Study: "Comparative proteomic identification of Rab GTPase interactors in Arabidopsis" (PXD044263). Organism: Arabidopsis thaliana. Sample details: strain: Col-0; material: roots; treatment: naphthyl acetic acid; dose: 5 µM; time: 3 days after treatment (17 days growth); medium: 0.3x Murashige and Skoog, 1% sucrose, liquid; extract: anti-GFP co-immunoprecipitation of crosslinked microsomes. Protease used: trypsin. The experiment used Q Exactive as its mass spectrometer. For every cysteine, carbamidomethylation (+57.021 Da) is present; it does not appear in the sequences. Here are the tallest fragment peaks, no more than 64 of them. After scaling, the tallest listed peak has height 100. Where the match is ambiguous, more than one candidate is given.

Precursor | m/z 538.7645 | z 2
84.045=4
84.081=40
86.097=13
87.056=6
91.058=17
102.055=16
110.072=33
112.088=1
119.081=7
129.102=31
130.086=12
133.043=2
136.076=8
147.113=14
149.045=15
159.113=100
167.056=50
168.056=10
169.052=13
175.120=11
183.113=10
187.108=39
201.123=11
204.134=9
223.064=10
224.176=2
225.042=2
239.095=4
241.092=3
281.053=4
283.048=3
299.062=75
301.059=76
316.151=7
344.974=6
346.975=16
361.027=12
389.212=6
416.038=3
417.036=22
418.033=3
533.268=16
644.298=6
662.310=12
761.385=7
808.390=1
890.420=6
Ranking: {"SVEVEGSGQGK": "99%"}
Molecular formula: C43H73N13O19
Precursor error: -0.1 ppm
Matched intensity: 42%
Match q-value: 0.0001
Neutral mass: 1075.514 Da
Order not fixed by the main ion series: S1-V2, G6-S7, G8-Q9
Marked peaks:
84.045=4 "imm E-H2O"
84.081=40 "imm K-NH3"
86.097=13 "unassigned"
87.056=6 "unassigned"
91.058=17 "unassigned"
102.055=16 "imm E"
110.072=33 "unassigned"
112.088=1 "unassigned"
119.081=7 "unassigned"
129.102=31 "y1-H2O"
130.086=12 "y1-NH3"
133.043=2 "unassigned"
136.076=8 "unassigned"
147.113=14 "y1"
149.045=15 "unassigned"
159.113=100 "a2"
167.056=50 "unassigned"
168.056=10 "unassigned"
169.052=13 "unassigned"
175.120=11 "unassigned"
183.113=10 "unassigned"
187.108=39 "b2"
201.123=11 "unassigned"
204.134=9 "y2"
223.064=10 "unassigned"
224.176=2 "unassigned"
225.042=2 "unassigned"
239.095=4 "unassigned"
241.092=3 "unassigned"
281.053=4 "unassigned"
283.048=3 "unassigned"
299.062=75 "unassigned"
301.059=76 "unassigned"
316.151=7 "b3"
344.974=6 "unassigned"
346.975=16 "unassigned"
361.027=12 "unassigned"
389.212=6 "y4"
416.038=3 "unassigned"
417.036=22 "unassigned"
418.033=3 "unassigned"
533.268=16 "y6"
644.298=6 "y7-H2O"
662.310=12 "y7"
761.385=7 "y8"
808.390=1 "unassigned"
890.420=6 "y9"